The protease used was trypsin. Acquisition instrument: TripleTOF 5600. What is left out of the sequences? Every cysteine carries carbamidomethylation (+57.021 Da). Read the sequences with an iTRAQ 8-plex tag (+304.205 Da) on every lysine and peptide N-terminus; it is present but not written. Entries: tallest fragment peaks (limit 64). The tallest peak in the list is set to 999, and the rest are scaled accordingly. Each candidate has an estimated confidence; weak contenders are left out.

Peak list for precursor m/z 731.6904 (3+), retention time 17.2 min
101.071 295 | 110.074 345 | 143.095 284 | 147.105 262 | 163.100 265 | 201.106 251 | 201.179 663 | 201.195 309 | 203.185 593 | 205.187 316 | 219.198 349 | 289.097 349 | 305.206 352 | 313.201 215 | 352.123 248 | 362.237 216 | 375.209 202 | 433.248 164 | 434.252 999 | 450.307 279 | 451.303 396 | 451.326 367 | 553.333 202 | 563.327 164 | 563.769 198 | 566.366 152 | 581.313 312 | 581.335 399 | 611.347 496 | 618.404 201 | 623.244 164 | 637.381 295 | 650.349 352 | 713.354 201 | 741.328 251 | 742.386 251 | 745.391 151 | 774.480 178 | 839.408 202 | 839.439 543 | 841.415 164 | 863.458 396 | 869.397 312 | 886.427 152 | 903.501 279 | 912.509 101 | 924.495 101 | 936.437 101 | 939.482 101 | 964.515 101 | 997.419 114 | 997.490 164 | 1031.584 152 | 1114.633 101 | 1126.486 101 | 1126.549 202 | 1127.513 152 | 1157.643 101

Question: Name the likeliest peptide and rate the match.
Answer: {"EFCQQEVEPMCK": 0.99}

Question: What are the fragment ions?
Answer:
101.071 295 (imm. Q) | 110.074 345 (?) | 143.095 284 (?) | 147.105 262 (?) | 163.100 265 (?) | 201.106 251 (?) | 201.179 663 (?) | 201.195 309 (?) | 203.185 593 (?) | 205.187 316 (?) | 219.198 349 (?) | 289.097 349 (?) | 305.206 352 (?) | 313.201 215 (?) | 352.123 248 (?) | 362.237 216 (?) | 375.209 202 (?) | 433.248 164 (?) | 434.252 999 (b1) | 450.307 279 (?) | 451.303 396 (?) | 451.326 367 (y1) | 553.333 202 (a2) | 563.327 164 (?) | 563.769 198 (?) | 566.366 152 (?) | 581.313 312 (b2) | 581.335 399 (?) | 611.347 496 (y2) | 618.404 201 (?) | 623.244 164 (?) | 637.381 295 (?) | 650.349 352 (?) | 713.354 201 (a3) | 741.328 251 (?) | 742.386 251 (y3) | 745.391 151 (?) | 774.480 178 (?) | 839.408 202 (?) | 839.439 543 (y4) | 841.415 164 (a4) | 863.458 396 (?) | 869.397 312 (b4) | 886.427 152 (?) | 903.501 279 (?) | 912.509 101 (?) | 924.495 101 (?) | 936.437 101 (?) | 939.482 101 (?) | 964.515 101 (?) | 997.419 114 (?) | 997.490 164 (b5) | 1031.584 152 (?) | 1114.633 101 (?) | 1126.486 101 (?) | 1126.549 202 (?) | 1127.513 152 (?) | 1157.643 101 (?)

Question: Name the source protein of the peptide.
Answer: Ubiquitin thioesterase OTUB1 (Otub1, B2RYG6), residues 202 to 213; number of other genes with the same peptide: 1.

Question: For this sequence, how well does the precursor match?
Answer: Error -1.5 ppm vs. calculated m/z 731.6915.